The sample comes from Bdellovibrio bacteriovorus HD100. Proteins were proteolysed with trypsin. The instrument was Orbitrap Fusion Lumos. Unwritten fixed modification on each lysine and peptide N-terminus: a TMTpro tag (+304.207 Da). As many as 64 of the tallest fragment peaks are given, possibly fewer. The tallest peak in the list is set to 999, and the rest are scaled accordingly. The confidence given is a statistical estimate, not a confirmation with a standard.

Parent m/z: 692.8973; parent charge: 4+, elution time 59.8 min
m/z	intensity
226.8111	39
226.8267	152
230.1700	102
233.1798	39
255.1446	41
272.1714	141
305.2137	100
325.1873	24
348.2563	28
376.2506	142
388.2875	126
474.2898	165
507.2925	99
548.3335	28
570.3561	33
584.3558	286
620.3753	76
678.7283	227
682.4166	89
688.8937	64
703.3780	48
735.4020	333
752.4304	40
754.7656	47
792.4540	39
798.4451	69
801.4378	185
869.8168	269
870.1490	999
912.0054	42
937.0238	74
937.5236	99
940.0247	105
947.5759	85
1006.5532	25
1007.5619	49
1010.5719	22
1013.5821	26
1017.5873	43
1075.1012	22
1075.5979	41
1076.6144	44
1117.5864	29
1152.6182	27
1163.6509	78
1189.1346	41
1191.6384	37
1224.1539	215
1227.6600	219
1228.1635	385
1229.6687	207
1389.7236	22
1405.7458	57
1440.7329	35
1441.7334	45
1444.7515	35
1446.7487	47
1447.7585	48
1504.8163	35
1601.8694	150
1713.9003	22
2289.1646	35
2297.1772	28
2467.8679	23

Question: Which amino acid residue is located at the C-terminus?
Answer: That is arginine (R).

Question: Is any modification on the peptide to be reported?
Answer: No.

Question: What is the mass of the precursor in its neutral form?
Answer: Result 2767.560 Da; calc: (m/z − 1.00728) × 4.

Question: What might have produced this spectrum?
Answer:
1. AMIDKPVQNSEGWKPR | 99%

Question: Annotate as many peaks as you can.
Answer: 735.4020: b4, 584.3558: b5^2+, 678.7283: y12^3+, 801.4378: y11^2+, 474.2898: y5^2+, 1601.8694: y11, 376.2506: b1, 272.1714: y2, 305.2137: tag ion, 507.2925: b2, 682.4166: b7^2+, 947.5759: y5, 1163.6509: y7, 620.3753: b3, 798.4451: y15^3+, 1405.7458: y9, 703.3780: y9^2+, 754.7656: y14^3+, 1076.6144: y6, 1017.5873: y12^2+, 1075.5979: y13^2+ isotope, 255.1446: y2-NH3, 792.4540: int MIDK, 1504.8163: y10, 348.2563: a1, 325.1873: int PVQ, 1075.1012: y13^2+